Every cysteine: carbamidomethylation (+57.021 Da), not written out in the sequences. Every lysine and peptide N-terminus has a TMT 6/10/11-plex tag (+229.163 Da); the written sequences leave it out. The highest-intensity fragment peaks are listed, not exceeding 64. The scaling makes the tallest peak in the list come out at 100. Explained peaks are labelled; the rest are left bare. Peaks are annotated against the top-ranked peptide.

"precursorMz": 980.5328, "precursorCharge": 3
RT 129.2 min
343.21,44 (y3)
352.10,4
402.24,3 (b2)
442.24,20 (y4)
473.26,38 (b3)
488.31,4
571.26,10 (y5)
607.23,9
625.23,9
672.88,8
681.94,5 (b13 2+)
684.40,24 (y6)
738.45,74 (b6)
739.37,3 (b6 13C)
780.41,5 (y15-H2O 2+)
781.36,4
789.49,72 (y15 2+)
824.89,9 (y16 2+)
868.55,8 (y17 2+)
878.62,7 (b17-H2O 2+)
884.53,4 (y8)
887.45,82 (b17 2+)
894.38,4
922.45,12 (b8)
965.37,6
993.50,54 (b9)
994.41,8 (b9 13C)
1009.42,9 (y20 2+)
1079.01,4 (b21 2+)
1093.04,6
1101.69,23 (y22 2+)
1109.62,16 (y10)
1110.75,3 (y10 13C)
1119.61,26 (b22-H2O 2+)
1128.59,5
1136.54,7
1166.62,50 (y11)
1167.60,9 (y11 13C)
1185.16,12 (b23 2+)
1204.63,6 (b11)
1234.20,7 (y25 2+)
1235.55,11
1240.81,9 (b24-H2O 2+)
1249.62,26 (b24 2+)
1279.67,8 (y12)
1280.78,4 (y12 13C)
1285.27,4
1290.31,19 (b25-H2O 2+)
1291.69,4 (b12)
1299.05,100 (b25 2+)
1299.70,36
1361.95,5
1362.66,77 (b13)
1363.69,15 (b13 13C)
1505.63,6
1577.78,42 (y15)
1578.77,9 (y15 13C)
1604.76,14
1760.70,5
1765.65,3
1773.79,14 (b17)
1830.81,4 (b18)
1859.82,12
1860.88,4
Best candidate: ATAPPAPSAPNSAPSNLGPQTVLEVPAR
Est. probability: 0.99
Other contenders: -
Modified residues: only the fixed ones
Precursor error: +1.7 ppm
Matched intensity: 86%
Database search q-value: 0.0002
Protein match: Transmembrane protein C16orf54 (C16orf54, Q6UWD8)
Position in protein: 121-148
Neutral mass: 2938.577 Da

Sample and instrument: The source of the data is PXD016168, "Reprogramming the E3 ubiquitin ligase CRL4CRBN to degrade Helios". Derived from Homo sapiens. Sample conditions: run type: fraction series; strain: Jurkat; material: cells; health: T-cell acute lymphoblastic leukemia cell line; time: 4 hours; tmt channels: vehicle (DMSO) x3, ALV1 1 µM, ALV2 1 µM; fraction: 1. The peptides result from digestion with trypsin. These are CID spectra acquired on Orbitrap Fusion Lumos. Fragment masses are of low resolution, good to about 0.5 m/z.